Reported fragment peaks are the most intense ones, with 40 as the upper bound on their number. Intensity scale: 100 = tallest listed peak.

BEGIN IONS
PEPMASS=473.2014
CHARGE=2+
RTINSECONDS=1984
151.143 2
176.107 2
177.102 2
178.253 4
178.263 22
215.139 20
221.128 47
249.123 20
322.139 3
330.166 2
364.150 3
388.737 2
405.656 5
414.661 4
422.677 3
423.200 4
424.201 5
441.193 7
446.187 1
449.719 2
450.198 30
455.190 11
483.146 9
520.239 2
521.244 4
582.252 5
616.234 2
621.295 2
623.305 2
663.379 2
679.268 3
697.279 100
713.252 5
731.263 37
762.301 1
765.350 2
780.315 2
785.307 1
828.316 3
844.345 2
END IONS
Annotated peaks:
215.14 → y2 +PV
330.17 → y3 +D
582.25 → y5 +DH
697.28 → y6 +D
844.35 → y7 +F
422.68 → y7^2
249.12 → b2 +TF
364.15 → b3 +D
616.23 → b5 +DH
731.26 → b6 +D
828.32 → b7 +P
414.66 → b7^2
679.27 → y6-H2O
713.25 → b6-H2O
405.66 → b7-H2O^2
221.13 → a2
483.15 → int DDHD
Ranked matches:
1. TFDDHDPV (99%)
Formula: C41H56N10O16 | Mass error: +0.7 ppm | Intensity explained: 70% | Backbone bonds with an ion: 6 of 7 | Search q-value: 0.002 | Source protein: Heterogeneous nuclear ribonucleoproteins A2/B1 (HNRNPA2B1, P22626) | Organism: Homo sapiens | Precursor neutral mass: 944.388 Da | Order not fixed by the main ion series: D4-H5

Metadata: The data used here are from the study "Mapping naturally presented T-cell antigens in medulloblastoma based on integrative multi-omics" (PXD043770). The sample is from Homo sapiens. Prep note: protease digestion skipped. The fragmentation method was CID, and the measurements were made on Orbitrap Fusion Lumos.